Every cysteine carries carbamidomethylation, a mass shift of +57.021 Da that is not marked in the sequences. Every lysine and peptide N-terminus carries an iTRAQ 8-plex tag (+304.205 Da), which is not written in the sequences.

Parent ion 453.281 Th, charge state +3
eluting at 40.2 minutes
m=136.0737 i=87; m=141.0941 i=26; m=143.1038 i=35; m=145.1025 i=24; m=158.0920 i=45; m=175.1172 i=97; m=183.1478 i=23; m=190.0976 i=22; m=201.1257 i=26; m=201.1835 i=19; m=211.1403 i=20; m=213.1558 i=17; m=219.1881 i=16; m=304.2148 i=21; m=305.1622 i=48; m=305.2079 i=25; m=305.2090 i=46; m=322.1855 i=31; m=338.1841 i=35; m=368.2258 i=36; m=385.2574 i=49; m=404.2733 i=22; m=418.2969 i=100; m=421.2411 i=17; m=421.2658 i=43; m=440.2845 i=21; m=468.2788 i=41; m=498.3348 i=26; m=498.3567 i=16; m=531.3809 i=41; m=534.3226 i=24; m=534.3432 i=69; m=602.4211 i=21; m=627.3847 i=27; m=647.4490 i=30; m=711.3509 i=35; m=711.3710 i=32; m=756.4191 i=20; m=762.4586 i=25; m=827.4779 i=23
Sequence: LLAEELPLR [confident]
Modified residues: only the fixed ones
Formula: C55[13C]7H108N15[15N]O17
Theoretical neutral mass: 1356.8284 Da
Bond coverage: 7 of 8
Source protein: Dystrophin (DMD, A0ABI7Z5W7)
Location: 2254-2262
Organism: Felis catus
Neutral mass: 1356.821 Da
Order not shown by the fragments: P7-L8
Marked peaks: y1-NH3 (158.0920), y1 (175.1172), y3-NH3 (368.2258), y3 (385.2574), b1 (418.2969), y4 (498.3348), b2 (531.3809), b3 (602.4211), y5 (627.3847), y6 (756.4191), y7 (827.4779)

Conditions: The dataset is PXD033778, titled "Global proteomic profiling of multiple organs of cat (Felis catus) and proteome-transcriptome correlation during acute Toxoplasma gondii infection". Sample organism: Felis catus. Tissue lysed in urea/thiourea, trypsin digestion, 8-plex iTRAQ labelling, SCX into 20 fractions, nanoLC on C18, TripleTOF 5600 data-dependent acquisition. Sample details: time: 7 days post-infection. The digesting enzyme was trypsin. Spectrometer: TripleTOF 5600.